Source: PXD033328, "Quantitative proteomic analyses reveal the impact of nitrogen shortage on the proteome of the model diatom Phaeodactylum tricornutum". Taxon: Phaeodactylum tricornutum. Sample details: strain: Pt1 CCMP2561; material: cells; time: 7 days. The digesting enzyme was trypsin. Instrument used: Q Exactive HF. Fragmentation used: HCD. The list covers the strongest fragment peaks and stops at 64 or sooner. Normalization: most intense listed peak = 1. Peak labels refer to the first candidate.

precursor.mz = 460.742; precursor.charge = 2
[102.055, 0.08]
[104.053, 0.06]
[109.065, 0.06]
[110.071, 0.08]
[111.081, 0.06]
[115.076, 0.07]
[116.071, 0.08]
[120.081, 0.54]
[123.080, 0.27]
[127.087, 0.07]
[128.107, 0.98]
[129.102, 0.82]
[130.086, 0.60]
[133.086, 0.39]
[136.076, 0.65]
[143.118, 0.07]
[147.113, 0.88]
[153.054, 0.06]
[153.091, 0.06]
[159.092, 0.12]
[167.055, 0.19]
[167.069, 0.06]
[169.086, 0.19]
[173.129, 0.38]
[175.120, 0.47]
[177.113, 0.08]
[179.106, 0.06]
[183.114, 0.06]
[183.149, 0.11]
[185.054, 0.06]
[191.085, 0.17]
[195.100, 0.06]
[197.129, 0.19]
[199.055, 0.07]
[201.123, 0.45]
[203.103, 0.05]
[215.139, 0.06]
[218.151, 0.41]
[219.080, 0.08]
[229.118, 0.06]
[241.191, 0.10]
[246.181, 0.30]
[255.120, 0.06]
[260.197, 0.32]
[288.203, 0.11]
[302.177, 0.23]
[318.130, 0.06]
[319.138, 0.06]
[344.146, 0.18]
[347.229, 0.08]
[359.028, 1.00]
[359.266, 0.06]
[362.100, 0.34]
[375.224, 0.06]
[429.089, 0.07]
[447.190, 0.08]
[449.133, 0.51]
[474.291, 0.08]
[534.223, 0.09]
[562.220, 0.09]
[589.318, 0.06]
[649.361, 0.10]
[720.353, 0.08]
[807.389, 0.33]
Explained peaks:
104.053	imm. M
129.102	y(1)-18
130.086	y(1)-17
147.113	y(1)
173.129	a(2)
183.114	b(2)-18
201.123	b(2)
246.181	y(2)
344.146	int. DDI
359.266	y(3)
362.100	int. MDD
447.190	b(4)
449.133	int. SMDD
474.291	y(4)
534.223	a(5)
562.220	b(5)
589.318	y(5)
720.353	y(6)
807.389	y(7)
Possible peptides: {"ISMDDIVK": 0.99}
Intensity explained: 40% | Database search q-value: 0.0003 | Protein: Phosphoenolpyruvate/phosphate translocator (Tpt1, Q84XB7) | Position in protein: 143-150 | Species: Phaeodactylum tricornutum